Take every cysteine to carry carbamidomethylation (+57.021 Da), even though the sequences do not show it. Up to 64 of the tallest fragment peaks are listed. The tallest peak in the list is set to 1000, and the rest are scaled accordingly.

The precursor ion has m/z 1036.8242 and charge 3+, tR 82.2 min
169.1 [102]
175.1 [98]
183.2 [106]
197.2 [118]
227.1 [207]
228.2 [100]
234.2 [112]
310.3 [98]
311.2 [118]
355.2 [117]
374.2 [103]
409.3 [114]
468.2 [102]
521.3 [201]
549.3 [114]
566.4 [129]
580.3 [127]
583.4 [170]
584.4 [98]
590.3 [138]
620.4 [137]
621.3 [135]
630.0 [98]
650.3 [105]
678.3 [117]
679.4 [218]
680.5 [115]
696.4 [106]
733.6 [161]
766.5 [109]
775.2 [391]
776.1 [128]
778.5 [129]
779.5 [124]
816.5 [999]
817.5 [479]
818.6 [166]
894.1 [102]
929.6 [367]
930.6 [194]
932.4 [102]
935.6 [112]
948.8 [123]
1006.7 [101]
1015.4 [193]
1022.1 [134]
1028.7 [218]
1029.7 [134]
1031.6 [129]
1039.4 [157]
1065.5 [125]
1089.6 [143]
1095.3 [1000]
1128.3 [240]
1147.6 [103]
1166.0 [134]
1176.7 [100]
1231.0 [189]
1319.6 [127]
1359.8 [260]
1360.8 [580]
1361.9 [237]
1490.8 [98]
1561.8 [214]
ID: GEPITIM(ox)HDFTSGSAPEFM(ox)VLPEQIDSK
How sure: high, 90%
Modifications: oxidation on M7 and oxidation on M19 | Calculated mass: 3107.4468 Da | Backbone bonds with an ion: 9 of 27 | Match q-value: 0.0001 | Species: Toxoplasma gondii | Neutral mass: 3107.451 Da | Residues the ladder does not order: G1-T11, S12-A15, P16-E17, F18-M19, P22-E23, Q24-I25, S27-K28
What each peak is: 169.1 is b_2-18, 175.1 is y_3^2, 234.2 is y_2, 590.3 is y_5, 630.0 is b_11^2, 775.2 is y_13^2, 816.5 is y_7, 817.5 is y_7 13C, 894.1 is b_17^2, 929.6 is y_8, 930.6 is y_8 13C, 1028.7 is y_9, 1029.7 is y_9 13C

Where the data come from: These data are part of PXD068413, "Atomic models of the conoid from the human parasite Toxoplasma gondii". The sample was taken from Toxoplasma gondii. Proteins were digested with trypsin. Instrument: Orbitrap Eclipse. Expect fragment mass errors of up to 0.5 m/z.